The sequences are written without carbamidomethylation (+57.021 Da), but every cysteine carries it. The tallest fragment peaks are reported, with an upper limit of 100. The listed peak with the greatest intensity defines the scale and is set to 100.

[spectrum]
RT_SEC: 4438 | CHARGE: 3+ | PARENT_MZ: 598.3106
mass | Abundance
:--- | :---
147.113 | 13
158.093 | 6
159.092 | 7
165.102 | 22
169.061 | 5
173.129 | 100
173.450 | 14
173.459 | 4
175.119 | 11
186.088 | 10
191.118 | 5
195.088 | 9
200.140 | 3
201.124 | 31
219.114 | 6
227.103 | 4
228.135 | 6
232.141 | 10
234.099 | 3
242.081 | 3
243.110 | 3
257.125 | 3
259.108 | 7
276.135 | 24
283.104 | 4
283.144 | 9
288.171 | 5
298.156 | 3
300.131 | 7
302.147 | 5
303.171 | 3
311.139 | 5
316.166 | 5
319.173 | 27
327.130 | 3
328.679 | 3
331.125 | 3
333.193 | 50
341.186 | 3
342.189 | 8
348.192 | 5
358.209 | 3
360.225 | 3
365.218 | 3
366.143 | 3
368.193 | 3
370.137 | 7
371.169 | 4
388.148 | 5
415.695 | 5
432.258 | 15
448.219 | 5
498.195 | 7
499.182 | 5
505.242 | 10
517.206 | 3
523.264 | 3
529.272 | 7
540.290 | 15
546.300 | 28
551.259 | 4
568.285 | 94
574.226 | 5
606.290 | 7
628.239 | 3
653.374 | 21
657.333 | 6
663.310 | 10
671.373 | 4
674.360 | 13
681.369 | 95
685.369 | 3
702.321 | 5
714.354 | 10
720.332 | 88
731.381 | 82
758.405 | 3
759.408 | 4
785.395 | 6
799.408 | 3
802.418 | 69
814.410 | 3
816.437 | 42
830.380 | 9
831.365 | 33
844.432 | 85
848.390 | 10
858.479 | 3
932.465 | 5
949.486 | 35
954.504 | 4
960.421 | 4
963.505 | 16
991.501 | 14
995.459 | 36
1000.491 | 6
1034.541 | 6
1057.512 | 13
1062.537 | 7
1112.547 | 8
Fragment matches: 175.12 = y1 +R, 232.14 = y2 +G, 319.17 = y3 +S, 432.26 = y4 +I, 546.30 = y5 +N, 674.36 = y6 +Q, 731.38 = y7 +G, 802.42 = y8 +A, 949.49 = y9 +F, 1112.55 = y10 +Y, 342.19 = b3 +RNA, 568.29 = b5 +PE, 681.37 = b6 +I, 341.19 = b6²⁺, 844.43 = b7 +Y, 991.50 = b8 +F, 1062.54 = b9 +A, 158.09 = y1-NH3, 302.15 = y3-NH3, 529.27 = y5-NH3, 657.33 = y6-NH3, 328.68 = y6-H2O²⁺, 714.35 = y7-NH3, 785.40 = y8-NH3, 932.47 = y9-NH3, 551.26 = b5-NH3, 276.14 = b5-NH3²⁺, 523.26 = b9-NH3²⁺, 540.29 = a5, 653.37 = a6, 816.44 = a7, 963.51 = a8, 1034.54 = a9, 186.09 = int NA, 191.12 = int FA-CO, 200.14 = int NI-CO, 219.11 = int FA, 227.10 = int PE, 228.14 = int NI, 243.11 = int QN, 257.13 = int AGQ, 283.14 = int YF-CO, 300.13 = int GQN, 311.14 = int YF, 371.17 = int AGQN
Interpretation: RNAPEIYFAGQNISGR
Reliability: 0.50
Runners-up: RNAPEIYFAGQNLSGR (0.50)
These differ only by I and L, which have the same mass.
Precursor neutral mass: 1791.910 Da
Likely co-fragmented peptide: SIFQGGTGDWK, charge 2, m/z 598.29; its peaks: 147.11 = y1, 201.12 = b2, 333.19 = y2, 348.19 = b3, 448.22 = y3, 505.24 = y4, 606.29 = y5, 663.31 = y6, 720.33 = y7, 848.39 = y8, 995.46 = y9

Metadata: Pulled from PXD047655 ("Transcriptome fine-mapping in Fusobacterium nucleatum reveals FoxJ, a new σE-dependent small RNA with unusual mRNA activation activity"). Species: Fusobacterium nucleatum subsp. nucleatum ATCC 23726. Protease used: trypsin. Instrument = Orbitrap Fusion; fragmentation = HCD.